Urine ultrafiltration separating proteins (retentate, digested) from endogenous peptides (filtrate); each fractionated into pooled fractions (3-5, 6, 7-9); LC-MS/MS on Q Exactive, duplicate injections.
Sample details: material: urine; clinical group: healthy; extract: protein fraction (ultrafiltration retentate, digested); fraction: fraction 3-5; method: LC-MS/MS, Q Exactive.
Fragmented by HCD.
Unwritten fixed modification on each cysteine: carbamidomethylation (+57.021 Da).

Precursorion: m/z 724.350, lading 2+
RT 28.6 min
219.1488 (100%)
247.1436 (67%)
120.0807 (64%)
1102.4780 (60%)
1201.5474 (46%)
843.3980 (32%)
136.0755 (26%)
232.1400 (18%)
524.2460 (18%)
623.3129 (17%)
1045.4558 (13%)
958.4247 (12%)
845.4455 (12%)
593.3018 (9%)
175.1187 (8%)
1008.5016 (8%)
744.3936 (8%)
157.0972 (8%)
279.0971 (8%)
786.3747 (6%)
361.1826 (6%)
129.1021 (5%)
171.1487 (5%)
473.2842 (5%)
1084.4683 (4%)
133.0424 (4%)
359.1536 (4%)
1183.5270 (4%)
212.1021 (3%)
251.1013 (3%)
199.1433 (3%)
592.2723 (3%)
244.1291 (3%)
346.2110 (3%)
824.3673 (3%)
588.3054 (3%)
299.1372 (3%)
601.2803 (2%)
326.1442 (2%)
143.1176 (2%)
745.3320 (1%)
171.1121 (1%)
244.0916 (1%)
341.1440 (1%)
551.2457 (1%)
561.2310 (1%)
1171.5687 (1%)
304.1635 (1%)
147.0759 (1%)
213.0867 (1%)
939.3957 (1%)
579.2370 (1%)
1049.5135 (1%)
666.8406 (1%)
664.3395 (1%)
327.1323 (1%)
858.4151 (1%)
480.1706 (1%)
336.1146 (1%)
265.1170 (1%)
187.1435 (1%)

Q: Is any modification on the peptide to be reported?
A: No, none.

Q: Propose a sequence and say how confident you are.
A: {"FVVGSDGYVYEGR": "almost certain, 99%"}

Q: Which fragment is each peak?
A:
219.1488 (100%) a2
247.1436 (67%) b2
120.0807 (64%) imm. F
1102.4780 (60%) y10
1201.5474 (46%) y11
843.3980 (32%) y7
136.0755 (26%) imm. Y
232.1400 (18%) y2
524.2460 (18%) y4
623.3129 (17%) y5
1045.4558 (13%) y9
958.4247 (12%) y8
845.4455 (12%) unknown
593.3018 (9%) unknown
175.1187 (8%) y1
1008.5016 (8%) unknown
744.3936 (8%) unknown
157.0972 (8%) int(VG)
279.0971 (8%) unknown
786.3747 (6%) y6
361.1826 (6%) y3
129.1021 (5%) int(VG-CO)
171.1487 (5%) int(VV-CO)
473.2842 (5%) unknown
1084.4683 (4%) y10-H2O
133.0424 (4%) unknown
359.1536 (4%) int(VGSD)
1183.5270 (4%) y11-H2O
212.1021 (3%) unknown
251.1013 (3%) unknown
199.1433 (3%) int(VV)
592.2723 (3%) y11-H2O^2
244.1291 (3%) int(VGS)
346.2110 (3%) b3
824.3673 (3%) unknown
588.3054 (3%) unknown
299.1372 (3%) unknown
601.2803 (2%) y11^2
326.1442 (2%) unknown
143.1176 (2%) unknown
745.3320 (1%) unknown
171.1121 (1%) unknown
244.0916 (1%) unknown
341.1440 (1%) unknown
551.2457 (1%) unknown
561.2310 (1%) unknown
1171.5687 (1%) unknown
304.1635 (1%) unknown
147.0759 (1%) unknown
213.0867 (1%) unknown
939.3957 (1%) unknown
579.2370 (1%) unknown
1049.5135 (1%) unknown
666.8406 (1%) unknown
664.3395 (1%) unknown
327.1323 (1%) unknown
858.4151 (1%) unknown
480.1706 (1%) unknown
336.1146 (1%) unknown
265.1170 (1%) unknown
187.1435 (1%) unknown
Probable second peptide in the scan: YDYYTGVDINAR (2+), giving b2 (279.0971) | y4 (473.2842) | y5 (588.3054) | y7 (744.3936) | y8 (845.4455) | y10 (1171.5687)